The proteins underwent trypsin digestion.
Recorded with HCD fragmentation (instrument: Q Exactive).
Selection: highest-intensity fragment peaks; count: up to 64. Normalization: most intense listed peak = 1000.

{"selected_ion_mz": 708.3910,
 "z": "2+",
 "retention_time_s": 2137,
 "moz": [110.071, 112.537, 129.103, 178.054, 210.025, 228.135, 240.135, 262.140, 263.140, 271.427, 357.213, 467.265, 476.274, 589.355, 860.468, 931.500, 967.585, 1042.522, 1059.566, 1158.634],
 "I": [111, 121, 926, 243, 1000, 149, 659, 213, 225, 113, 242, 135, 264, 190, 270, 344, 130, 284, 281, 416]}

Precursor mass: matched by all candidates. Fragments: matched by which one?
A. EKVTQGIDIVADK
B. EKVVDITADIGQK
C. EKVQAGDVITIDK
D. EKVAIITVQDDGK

C.

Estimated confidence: firm
What each peak is: {"129.103": "y1-18", "240.135": "b2-18", "1158.634": "y11", "931.500": "y9", "1059.566": "y10", "860.468": "y8", "476.274": "y4", "357.213": "b3", "262.140": "y2", "589.355": "y5", "228.135": "internal VQ", "467.265": "b4-18"}